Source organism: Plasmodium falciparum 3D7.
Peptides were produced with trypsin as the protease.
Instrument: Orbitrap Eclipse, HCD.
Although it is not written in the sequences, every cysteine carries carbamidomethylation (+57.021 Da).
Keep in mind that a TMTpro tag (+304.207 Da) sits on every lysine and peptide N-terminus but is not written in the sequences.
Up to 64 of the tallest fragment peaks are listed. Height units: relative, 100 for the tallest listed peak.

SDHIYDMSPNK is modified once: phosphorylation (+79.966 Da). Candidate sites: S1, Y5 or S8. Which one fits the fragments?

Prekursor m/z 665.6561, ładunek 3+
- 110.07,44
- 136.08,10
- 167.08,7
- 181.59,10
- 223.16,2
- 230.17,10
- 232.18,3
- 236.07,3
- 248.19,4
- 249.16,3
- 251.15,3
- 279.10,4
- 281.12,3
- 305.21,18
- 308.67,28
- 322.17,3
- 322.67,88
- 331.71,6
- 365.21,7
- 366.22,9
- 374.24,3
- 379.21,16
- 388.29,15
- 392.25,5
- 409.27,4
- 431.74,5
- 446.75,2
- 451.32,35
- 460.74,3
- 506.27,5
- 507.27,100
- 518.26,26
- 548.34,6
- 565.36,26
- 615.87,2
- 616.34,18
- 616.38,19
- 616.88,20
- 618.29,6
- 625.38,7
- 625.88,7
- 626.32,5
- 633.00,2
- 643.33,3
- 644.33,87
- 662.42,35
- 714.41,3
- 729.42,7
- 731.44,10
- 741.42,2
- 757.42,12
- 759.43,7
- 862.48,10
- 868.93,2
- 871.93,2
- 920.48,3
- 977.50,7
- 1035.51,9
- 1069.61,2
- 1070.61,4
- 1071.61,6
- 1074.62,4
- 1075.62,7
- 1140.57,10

The site turns out to be S8: SDHIYDMS(+79.97)PNK. There is a fit between b6^2+ at 518.26, b5 at 920.48 and b6 at 1035.51 and S8, and none between b6^2+ at 518.26, b5 at 920.48 and b6 at 1035.51 and Y5. A modification at S8 accounts for b3^2+ at 322.67, b2 at 507.27 and b3 at 644.33, whereas one at S1 does not.

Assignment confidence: secure
Peak identities: 110.07: Imm-H | 136.08: Imm-Y | 223.16: HI-28 internal | 251.15: HI internal | 279.10: YD internal | 305.21: whole tag | 322.67: b3^2+ | 331.71: y3^2+ | 366.22: y4-98^2+ | 379.21: b4^2+ | 392.25: b1 | 431.74: y5-98^2+ | 451.32: y1 | 460.74: b5^2+ | 507.27: b2 | 518.26: b6^2+ | 548.34: y2-17 | 565.36: y2 | 616.34: a3 | 618.29: b8-98^2+ | 626.32: b3-18 | 633.00: precursor-98^3+ | 644.33: b3 | 662.42: y3 | 729.42: a4 | 731.44: y4-98 | 757.42: b4 | 862.48: y5-98 | 920.48: b5 | 977.50: y6-98 | 1035.51: b6 | 1140.57: y7-98